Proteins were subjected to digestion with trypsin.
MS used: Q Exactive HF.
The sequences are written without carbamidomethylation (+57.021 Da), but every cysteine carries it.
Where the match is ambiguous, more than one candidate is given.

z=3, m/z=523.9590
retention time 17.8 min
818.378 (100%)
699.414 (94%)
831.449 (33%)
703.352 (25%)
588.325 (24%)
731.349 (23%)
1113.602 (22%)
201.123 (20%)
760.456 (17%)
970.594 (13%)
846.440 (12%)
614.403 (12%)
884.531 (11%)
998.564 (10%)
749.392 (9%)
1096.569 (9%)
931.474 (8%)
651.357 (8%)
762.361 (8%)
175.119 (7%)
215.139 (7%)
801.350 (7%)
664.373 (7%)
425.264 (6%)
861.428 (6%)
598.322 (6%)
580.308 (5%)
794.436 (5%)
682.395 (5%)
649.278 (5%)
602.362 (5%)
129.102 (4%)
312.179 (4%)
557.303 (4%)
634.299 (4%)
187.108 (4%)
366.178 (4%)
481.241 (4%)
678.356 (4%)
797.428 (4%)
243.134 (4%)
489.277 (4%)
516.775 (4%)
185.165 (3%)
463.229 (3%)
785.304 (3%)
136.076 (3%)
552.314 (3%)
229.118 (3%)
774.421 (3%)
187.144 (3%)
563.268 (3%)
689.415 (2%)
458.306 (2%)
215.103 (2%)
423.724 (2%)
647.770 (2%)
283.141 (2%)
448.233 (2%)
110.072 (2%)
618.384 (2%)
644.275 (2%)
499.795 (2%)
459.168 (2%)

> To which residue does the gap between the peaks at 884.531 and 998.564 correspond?
Observed difference: 114.033. Matching residue: asparagine (N). Residue mass: 114.043.

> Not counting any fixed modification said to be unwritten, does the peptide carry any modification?
No, there is none to report.

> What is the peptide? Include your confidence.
{"LETLDNGKPLNISR": "99%"}

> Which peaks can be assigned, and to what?
ion	m/z
y1	175.119
a2	215.139
b2	243.134
y4	489.277
y9²⁺	499.795
y10²⁺	557.303
b11²⁺	598.322
y5	602.362
y12²⁺	664.373
y6-NH3	682.395
y6	699.414
y8	884.531
y9	998.564
y10-NH3	1096.569
y10	1113.602

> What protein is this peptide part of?
Aldehyde dehydrogenase domain-containing protein (PPAR00522_LOCUS17301, A0A7S0VE95, Polytomella parva), residues 158 to 171.

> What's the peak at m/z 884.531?
What appears at m/z 884.531 is y8, namely the last 8 residues (GKPLNISR), charge 1+.

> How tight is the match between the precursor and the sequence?
We calculate m/z 523.9580, so the error is +1.9 ppm.